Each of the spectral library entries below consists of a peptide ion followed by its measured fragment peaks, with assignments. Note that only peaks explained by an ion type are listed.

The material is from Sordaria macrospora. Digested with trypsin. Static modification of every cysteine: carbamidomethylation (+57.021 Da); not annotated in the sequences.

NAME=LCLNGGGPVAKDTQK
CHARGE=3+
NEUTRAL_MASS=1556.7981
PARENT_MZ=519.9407
mass Relative ion
129.10 39 y1-H2O
130.09 15 y1-NH3
133.04 16 C(cam) immonium
147.11 26 y1
155.08 4 int. GP
172.07 9 int. NG
200.14 9 int. AK
228.14 14 int. LN
230.11 6 int. TQ
246.13 73 y4(2+)
254.15 4 int. GPV
257.16 6 y2-H2O
258.15 9 y2-NH3
274.12 100 b2
275.17 4 y2
286.12 6 int. NGGG
376.22 32 y3
387.21 4 b3
388.16 8 int. CLN
472.26 8 y9(2+)
473.23 6 y4-H2O
491.25 19 y4
500.77 5 y10(2+)
619.34 27 y5
633.85 4 y13-H2O(2+)
634.33 8 y13-NH3(2+)
672.36 7 y6-H2O
690.38 50 y6
714.36 7 y14-NH3(2+)
789.45 9 y7
886.50 53 y8
943.52 15 y9
1000.54 15 y10
1057.57 72 y11
1171.61 77 y12
1284.69 44 y13
1444.72 27 y14
Reliability: 99%

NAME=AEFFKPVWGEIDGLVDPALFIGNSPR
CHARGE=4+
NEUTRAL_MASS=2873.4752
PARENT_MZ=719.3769
mass Relative ion
201.09 17 b2
213.09 4 int. DP
229.12 2 int. ID
233.16 11 int. LF-CO
255.15 7 y2-NH3
261.16 5 int. LF
272.17 7 y2
276.17 4 int. FK
282.18 8 int. PAL
284.12 11 int. DPA
286.14 15 int. IDG
325.22 3 int. KPV
342.18 2 y3-NH3
348.15 11 b3
359.20 4 y3
373.15 4 int. WGE
385.21 4 int. DGLV
397.21 4 int. DPAL
429.25 4 int. PALF
467.23 2 a4
473.25 12 y4
495.22 5 b4
511.30 2 int. KPVW
513.24 4 y5-NH3
530.27 100 y5
623.32 2 b5
626.33 4 y6-NH3
643.35 66 y6
790.42 79 y7
819.44 12 b7
903.50 25 y8
974.53 10 y9
1005.52 9 b8
1062.54 6 b9
1071.59 63 y10
1186.62 23 y11
1191.58 34 b10
1476.70 11 b13
1803.88 6 b16
Reliability: 99%